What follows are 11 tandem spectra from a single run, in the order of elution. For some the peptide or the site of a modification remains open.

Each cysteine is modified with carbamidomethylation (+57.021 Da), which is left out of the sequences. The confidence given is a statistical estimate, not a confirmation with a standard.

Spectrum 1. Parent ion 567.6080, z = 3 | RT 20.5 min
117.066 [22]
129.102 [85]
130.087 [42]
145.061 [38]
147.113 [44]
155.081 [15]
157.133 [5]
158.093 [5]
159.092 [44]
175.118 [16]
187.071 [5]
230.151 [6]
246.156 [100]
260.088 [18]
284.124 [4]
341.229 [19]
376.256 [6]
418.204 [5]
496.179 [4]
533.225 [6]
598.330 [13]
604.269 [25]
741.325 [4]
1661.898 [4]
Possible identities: not identified

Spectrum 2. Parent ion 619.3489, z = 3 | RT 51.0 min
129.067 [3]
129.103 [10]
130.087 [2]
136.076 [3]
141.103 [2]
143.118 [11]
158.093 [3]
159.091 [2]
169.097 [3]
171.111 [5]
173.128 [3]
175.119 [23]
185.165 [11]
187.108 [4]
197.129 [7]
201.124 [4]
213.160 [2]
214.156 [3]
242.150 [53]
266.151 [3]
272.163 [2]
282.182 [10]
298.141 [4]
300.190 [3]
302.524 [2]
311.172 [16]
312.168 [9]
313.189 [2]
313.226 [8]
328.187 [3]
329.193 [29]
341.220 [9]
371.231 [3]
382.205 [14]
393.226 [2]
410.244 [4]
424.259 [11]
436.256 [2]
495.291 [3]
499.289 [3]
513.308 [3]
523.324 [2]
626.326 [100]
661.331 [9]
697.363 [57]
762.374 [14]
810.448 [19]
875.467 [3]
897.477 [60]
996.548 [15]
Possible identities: no confident match

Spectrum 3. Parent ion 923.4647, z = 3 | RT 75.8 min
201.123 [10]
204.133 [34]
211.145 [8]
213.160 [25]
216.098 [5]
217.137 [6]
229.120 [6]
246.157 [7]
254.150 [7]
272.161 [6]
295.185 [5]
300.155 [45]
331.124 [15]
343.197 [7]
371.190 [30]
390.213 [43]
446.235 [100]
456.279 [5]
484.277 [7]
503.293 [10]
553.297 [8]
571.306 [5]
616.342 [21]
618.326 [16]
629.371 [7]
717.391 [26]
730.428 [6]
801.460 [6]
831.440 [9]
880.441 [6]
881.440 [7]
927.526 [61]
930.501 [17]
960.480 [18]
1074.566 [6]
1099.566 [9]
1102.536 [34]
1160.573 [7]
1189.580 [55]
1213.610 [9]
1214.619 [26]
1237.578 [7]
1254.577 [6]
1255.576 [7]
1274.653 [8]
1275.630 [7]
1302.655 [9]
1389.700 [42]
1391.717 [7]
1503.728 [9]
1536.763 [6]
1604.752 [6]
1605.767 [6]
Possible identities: no peptide assigned
Several fragments fit a peptide of similar m/z: MLNGLHDVTDGTVTVNGDPITGIPSSR, 3+, precursor 922.80. Ions: 446.235 y4, 616.342 y6, 717.391 y7, 927.526 y9, 1213.610 y12, 1254.577 b12

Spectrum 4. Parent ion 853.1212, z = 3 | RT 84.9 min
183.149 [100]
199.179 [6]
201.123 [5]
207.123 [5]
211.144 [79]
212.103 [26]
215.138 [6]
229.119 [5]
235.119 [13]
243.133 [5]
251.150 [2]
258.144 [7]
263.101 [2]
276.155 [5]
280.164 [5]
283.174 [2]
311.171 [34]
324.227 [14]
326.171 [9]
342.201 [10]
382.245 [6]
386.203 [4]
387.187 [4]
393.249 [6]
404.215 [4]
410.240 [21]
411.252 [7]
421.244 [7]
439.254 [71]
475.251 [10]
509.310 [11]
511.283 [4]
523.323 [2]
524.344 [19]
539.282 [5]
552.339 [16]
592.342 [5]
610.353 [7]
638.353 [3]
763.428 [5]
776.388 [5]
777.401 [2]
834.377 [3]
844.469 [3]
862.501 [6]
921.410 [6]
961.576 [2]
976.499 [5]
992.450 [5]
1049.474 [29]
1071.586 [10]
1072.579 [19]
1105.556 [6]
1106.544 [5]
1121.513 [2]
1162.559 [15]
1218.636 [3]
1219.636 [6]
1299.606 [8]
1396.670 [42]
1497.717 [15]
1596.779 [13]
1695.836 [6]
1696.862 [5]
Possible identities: no reliable match

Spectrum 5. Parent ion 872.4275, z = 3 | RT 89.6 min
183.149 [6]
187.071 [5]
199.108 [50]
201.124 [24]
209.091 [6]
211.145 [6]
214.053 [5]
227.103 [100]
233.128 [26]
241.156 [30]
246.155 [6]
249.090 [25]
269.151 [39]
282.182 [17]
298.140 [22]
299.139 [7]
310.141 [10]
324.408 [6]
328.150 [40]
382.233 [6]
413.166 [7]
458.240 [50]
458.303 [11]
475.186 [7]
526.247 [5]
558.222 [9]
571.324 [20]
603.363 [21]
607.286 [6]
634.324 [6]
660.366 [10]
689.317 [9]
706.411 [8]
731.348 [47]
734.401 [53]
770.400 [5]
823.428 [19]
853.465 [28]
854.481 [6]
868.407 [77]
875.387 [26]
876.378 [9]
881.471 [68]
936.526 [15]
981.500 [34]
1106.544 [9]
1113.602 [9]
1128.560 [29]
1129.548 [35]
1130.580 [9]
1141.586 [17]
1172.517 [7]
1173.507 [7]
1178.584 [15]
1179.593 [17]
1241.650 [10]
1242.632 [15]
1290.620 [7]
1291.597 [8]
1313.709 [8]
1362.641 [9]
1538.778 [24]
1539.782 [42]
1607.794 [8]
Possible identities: none found
Several fragments fit a peptide of similar m/z: VTPETM(+15.99)TLADPEAIFIHCLPADR, 3+, precursor 871.76. Ions: 201.124 b2, 571.324 y5, 731.348 y6, 868.407 y7, 981.500 y8, 1128.560 y9, 1241.650 y10, 1538.778 y13

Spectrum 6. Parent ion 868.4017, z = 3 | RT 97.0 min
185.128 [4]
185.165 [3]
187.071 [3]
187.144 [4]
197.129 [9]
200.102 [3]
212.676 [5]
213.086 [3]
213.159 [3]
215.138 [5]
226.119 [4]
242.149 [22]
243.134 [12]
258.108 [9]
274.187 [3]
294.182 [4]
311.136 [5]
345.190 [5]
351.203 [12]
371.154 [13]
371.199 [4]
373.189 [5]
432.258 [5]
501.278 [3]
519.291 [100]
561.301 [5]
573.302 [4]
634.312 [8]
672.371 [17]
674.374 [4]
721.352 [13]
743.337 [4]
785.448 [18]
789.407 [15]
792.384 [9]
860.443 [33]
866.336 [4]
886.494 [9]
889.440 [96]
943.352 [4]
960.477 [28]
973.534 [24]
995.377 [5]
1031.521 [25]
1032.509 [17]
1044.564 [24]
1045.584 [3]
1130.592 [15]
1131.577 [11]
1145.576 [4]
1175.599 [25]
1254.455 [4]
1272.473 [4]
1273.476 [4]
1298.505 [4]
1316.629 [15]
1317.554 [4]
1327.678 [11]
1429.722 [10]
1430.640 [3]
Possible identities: no confident match
Several fragments fit a peptide of similar m/z: RESTVVLTSGDGGGLMAIADLESAVR, 3+, precursor 868.78. Ions: 274.187 y2, 432.258 y4, 561.301 y5, 573.302 b5, 672.371 b6, 785.448 b7, 789.407 y7, 860.443 y8, 886.494 b8, 973.534 b9, 1044.564 y10, 1145.576 b11, 1429.722 b15

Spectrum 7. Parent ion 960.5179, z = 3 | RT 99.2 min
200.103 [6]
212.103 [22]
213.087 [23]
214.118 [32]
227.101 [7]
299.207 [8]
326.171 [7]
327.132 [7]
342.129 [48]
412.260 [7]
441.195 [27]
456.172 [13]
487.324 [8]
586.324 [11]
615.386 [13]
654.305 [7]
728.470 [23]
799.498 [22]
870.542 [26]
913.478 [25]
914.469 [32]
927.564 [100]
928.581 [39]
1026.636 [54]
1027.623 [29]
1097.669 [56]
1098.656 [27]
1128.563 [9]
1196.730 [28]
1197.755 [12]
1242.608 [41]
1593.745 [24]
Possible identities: no peptide assigned

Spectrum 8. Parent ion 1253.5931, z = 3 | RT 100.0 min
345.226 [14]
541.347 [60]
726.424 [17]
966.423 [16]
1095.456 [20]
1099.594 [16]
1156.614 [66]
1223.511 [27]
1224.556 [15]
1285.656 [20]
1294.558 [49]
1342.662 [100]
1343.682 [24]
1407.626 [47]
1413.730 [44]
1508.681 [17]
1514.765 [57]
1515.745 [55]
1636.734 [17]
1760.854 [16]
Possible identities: none found

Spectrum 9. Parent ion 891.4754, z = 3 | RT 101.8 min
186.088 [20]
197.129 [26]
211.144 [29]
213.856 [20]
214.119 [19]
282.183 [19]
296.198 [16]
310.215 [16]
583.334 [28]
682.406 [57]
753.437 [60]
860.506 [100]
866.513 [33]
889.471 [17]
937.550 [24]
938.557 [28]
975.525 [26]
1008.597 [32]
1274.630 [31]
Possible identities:
  QVESFEARLDVPALAADPVSAAFIR (confidence 0.60)
Matched peaks: 282.183 int(PAL), 860.506 y8, 975.525 y9, 1274.630 b11

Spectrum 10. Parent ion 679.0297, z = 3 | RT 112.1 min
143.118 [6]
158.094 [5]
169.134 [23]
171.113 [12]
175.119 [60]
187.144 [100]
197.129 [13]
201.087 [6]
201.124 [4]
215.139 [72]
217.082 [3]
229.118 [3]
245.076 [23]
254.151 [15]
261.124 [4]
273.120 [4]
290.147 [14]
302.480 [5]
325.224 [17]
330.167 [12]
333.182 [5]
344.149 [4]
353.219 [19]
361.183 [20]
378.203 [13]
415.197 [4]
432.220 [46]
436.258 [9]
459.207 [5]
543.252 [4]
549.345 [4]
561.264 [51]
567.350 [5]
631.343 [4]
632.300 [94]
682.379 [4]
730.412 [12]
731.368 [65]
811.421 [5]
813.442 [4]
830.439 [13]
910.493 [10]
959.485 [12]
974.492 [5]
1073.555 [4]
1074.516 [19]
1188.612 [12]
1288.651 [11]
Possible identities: not identified

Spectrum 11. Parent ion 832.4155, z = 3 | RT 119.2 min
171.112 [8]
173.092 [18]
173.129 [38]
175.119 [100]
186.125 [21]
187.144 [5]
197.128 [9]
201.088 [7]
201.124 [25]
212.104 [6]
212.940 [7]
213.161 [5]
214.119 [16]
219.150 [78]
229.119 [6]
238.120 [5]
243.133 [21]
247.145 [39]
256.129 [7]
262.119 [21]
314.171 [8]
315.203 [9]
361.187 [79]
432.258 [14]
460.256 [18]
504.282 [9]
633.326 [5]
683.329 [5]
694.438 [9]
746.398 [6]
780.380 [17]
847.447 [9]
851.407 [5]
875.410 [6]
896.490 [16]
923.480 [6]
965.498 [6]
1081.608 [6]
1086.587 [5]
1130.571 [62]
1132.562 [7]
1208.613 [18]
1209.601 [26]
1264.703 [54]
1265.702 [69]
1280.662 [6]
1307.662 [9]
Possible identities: none found

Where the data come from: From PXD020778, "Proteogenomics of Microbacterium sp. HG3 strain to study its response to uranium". The sample originates from Microbacterium sp. Proteins were digested with trypsin. Instrument: Q Exactive HF.